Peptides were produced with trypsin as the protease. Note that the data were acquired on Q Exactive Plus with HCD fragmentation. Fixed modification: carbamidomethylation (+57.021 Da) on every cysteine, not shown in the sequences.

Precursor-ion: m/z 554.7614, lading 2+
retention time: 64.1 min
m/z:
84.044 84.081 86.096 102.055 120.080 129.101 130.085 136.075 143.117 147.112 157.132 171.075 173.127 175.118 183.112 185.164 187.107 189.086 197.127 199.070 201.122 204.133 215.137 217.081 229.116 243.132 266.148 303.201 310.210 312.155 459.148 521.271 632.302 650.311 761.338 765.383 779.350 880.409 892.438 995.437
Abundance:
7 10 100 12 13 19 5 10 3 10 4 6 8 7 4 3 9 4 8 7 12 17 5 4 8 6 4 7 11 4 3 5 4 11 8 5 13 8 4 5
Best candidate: ESLEEW(+31.99)VGK
Confidence: 0.90
Formula: C48H73N11O19; Monoisotopic mass: 1107.5084 Da; Share of listed intensity explained: 75%; Measured neutral mass: 1107.508 Da
Fragment assignments: 84.044 E-18 immonium, 84.081 K-17 immonium, 86.096 L/I immonium, 102.055 a1, 129.101 y1-18, 130.085 y1-17, 147.112 y1, 173.127 int. SL-28, 183.112 int. SL-18, 187.107 y2-17, 189.086 a2, 199.070 b2-18, 201.122 int. SL, 204.133 y2, 215.137 int. LE-28, 217.081 b2, 243.132 int. LE, 303.201 y3, 312.155 b3-18, 521.271 y4, 632.302 y5-18, 650.311 y5, 761.338 y6-18, 779.350 y6, 892.438 y7